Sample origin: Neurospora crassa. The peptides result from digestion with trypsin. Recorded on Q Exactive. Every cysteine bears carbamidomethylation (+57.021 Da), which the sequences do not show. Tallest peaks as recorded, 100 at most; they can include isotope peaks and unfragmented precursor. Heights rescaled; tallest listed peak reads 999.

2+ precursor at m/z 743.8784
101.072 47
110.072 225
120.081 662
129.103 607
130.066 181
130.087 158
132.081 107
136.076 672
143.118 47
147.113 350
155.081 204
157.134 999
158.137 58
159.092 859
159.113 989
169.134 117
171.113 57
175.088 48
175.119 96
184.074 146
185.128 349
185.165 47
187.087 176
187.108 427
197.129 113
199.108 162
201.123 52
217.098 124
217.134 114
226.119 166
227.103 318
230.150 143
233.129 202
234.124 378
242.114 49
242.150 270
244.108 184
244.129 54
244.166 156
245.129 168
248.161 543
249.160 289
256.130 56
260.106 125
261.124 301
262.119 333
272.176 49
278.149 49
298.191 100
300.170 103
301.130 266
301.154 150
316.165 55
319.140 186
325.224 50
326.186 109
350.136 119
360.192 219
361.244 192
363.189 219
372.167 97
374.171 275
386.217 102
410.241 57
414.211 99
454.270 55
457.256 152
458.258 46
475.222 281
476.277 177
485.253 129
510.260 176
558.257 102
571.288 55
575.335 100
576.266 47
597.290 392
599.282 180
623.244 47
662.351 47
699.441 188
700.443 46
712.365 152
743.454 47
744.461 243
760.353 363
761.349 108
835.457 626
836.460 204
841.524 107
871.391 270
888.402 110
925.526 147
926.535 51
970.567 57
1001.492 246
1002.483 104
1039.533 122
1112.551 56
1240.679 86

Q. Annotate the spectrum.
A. 147.113 y1 +K, 361.244 y3 +TL, 476.277 y4 +D, 575.335 y5 +V, 835.457 y7 +PY, 1039.533 y9 +GF, 187.108 b2 +SV, 301.154 b3 +N, 129.103 y1-H2O, 130.087 y1-NH3, 458.258 y4-H2O, 159.113 a2, 319.140 NFG internal, 360.192 PYV internal, 475.222 PYVD internal, 576.266 PYVDT internal, 120.081 immonium F, 136.076 immonium Y, 836.460 y7 iso1

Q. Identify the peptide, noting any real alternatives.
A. SVNFGFPYVDTLK
Probability: 0.98
Probably co-isolated: ALGGWLQYSFDTK (2+, m/z 743.37): 185.128 b2, 242.150 b3, 248.161 y2, 363.189 y3, 485.253 b5, 510.260 y4, 597.290 y5, 760.353 y6, 1001.492 y8